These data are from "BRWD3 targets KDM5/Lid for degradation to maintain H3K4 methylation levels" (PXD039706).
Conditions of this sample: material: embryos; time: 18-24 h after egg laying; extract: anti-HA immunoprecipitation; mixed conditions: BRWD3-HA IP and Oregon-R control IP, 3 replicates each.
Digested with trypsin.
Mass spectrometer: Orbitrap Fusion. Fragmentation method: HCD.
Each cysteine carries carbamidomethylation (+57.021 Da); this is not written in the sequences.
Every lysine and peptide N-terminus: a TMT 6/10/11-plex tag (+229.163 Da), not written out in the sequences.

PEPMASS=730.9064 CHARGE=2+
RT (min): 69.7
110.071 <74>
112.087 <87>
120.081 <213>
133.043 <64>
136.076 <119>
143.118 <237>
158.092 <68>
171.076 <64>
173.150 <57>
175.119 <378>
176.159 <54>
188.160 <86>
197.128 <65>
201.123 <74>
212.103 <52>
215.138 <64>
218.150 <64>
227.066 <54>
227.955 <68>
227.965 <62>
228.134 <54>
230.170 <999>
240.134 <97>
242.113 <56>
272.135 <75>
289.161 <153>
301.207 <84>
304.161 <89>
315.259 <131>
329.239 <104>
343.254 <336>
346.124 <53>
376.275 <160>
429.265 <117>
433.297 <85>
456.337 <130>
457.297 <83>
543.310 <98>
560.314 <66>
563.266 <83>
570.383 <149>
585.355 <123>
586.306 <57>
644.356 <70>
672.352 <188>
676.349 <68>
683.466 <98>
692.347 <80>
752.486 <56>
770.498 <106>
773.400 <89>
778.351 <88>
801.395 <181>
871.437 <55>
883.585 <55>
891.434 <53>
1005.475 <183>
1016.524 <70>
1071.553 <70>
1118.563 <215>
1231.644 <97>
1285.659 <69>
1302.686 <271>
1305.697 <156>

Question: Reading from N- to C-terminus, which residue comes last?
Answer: Arginine (R)

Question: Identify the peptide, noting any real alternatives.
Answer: LINISLCENR
Match probability: 0.99

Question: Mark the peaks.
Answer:
  112.09 R-NH3 immonium
  133.04 C(cam) immonium
  158.09 y1-NH3
  175.12 y1
  230.17 cleaved tag
  272.14 y2-NH3
  289.16 y2
  315.26 a1
  343.25 b1
  456.34 b2
  570.38 b3
  683.47 b4
  752.49 b5-H2O
  770.50 b5
  778.35 y6
  883.59 b6
  891.43 y7
  1005.48 y8
  1118.56 y9

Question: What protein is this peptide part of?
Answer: Small ribosomal subunit protein uS5m (mRpS5, Q8SYP9), residues 232 to 241.